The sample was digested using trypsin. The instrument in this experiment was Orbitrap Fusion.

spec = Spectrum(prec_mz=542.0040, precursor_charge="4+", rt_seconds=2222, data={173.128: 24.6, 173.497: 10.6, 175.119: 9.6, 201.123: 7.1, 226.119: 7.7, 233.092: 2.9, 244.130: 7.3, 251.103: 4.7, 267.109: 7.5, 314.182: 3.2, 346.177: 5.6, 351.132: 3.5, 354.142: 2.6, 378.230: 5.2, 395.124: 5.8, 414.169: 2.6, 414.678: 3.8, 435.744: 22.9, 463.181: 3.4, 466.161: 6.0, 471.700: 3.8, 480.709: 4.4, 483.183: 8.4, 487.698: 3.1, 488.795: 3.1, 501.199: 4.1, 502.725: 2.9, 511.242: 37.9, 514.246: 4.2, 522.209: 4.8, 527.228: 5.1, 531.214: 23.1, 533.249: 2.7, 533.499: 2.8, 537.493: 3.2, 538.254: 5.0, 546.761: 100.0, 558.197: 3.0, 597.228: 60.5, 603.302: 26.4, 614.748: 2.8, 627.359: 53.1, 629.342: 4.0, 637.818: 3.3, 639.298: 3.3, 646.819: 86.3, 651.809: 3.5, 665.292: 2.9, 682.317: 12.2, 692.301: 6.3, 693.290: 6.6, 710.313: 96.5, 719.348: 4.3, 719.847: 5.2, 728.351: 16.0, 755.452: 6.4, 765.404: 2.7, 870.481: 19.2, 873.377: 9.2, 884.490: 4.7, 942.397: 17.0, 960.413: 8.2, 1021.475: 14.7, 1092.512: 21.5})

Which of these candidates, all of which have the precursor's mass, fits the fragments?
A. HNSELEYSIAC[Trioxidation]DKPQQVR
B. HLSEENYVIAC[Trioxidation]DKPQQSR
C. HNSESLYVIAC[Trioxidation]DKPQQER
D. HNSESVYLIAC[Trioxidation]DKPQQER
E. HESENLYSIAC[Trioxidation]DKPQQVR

Candidate E, HESENLYSIAC[Trioxidation]DKPQQVR. Matched fragment ions of the b and y series: 18 for A, 5 for B, 1 for C, 1 for D and 22 for E.

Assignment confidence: 0.90
Peaks accounted for: internal SI-CO (173.13), y_1+ (175.12), internal SI (201.12), internal PQ (226.12), b_4-H2O++ (233.09), internal DK (244.13), internal YS (251.10), b_2+ (267.11), y_5++ (314.18), b_3+ (354.14), y_6++ (378.23), internal C[Trioxidation]DK (395.12), y_7++ (435.74), internal AC[Trioxidation]DK (466.16), b_8-H2O++ (471.70), b_8++ (480.71), b_4+ (483.18), y_8-NH3++ (502.73), y_8++ (511.24), y_9++ (546.76), b_5+ (597.23), y_10++ (603.30), y_5+ (627.36), y_11-H2O++ (637.82), y_11++ (646.82), a_6+ (682.32), b_6-H2O+ (692.30), b_6-NH3+ (693.29), b_6+ (710.31), y_12-H2O++ (719.35), y_12-H2O++ iso1 (719.85), y_12++ (728.35), y_6+ (755.45), y_7+ (870.48), b_7+ (873.38), b_8-H2O+ (942.40), b_8+ (960.41), y_8+ (1021.48), y_9+ (1092.51)